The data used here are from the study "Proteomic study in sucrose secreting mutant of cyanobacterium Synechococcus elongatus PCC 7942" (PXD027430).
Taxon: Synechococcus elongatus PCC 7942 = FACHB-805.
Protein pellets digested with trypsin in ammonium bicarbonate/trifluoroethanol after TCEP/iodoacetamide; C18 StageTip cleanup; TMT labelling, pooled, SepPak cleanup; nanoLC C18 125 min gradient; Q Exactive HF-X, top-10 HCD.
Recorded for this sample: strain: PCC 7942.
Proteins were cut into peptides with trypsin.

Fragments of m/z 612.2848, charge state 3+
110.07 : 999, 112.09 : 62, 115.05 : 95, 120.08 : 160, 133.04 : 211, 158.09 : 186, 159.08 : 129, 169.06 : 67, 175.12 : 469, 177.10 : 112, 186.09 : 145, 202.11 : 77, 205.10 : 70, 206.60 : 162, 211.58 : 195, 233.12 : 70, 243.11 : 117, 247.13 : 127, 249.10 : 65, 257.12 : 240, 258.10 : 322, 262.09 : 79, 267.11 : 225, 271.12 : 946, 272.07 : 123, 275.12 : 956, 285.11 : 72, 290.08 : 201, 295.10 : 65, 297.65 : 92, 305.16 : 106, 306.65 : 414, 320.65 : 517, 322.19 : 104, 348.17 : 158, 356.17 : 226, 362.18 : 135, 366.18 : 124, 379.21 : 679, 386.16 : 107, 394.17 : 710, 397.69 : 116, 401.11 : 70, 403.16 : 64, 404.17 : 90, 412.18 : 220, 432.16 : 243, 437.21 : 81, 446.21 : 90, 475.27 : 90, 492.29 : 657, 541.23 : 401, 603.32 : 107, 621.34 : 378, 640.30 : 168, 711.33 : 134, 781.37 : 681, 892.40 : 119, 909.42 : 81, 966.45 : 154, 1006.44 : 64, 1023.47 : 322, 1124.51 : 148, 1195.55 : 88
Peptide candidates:
1. HHHEVATGGQC(+57.02)ELGFR, 99%
PTMs: carbamidomethylation on C11
Molecular formula: C77H115N27O24S
Monoisotopic mass: 1833.8329 Da
Backbone bonds with an ion: 14 of 15
Fragment assignments:
110.07 : 999 imm H, 112.09 : 62 imm R-NH3, 115.05 : 95 int. GG, 120.08 : 160 imm F, 133.04 : 211 imm C(cam), 158.09 : 186 y1-NH3, 159.08 : 129 int. TG, 169.06 : 67 n/a, 175.12 : 469 y1, 177.10 : 112 int. GF-CO, 186.09 : 145 int. GQ, 202.11 : 77 n/a, 205.10 : 70 int. GF, 206.60 : 162 b3++, 211.58 : 195 n/a, 233.12 : 70 n/a, 243.11 : 117 int. GGQ, 247.13 : 127 a2, 249.10 : 65 int. HE-H2O, 257.12 : 240 n/a, 258.10 : 322 n/a, 262.09 : 79 int. C(+57.02)E-CO, 267.11 : 225 int. HE, 271.12 : 946 b4++, 272.07 : 123 int. C(+57.02)E-H2O, 275.12 : 956 b2, 285.11 : 72 n/a, 290.08 : 201 int. C(+57.02)E, 295.10 : 65 n/a, 297.65 : 92 n/a, 305.16 : 106 y2-NH3, 306.65 : 414 n/a, 320.65 : 517 b5++, 322.19 : 104 y2, 348.17 : 158 int. HEV-H2O, 356.17 : 226 b6++, 362.18 : 135 y3-NH3, 366.18 : 124 int. HEV, 379.21 : 679 y3, 386.16 : 107 int. HHE-H2O, 394.17 : 710 b3-H2O, 397.69 : 116 b7-H2O++, 401.11 : 70 n/a, 403.16 : 64 int. C(+57.02)EL, 404.17 : 90 int. HHE, 412.18 : 220 b3, 432.16 : 243 n/a, 437.21 : 81 int. HEVA, 446.21 : 90 y7-H2O++, 475.27 : 90 y4-NH3, 492.29 : 657 y4, 541.23 : 401 b4, 603.32 : 107 y5-H2O, 621.34 : 378 y5, 640.30 : 168 b5, 711.33 : 134 b6, 781.37 : 681 y6, 892.40 : 119 y7-NH3, 909.42 : 81 y7, 966.45 : 154 y8, 1006.44 : 64 y9-NH3, 1023.47 : 322 y9, 1124.51 : 148 y10, 1195.55 : 88 y11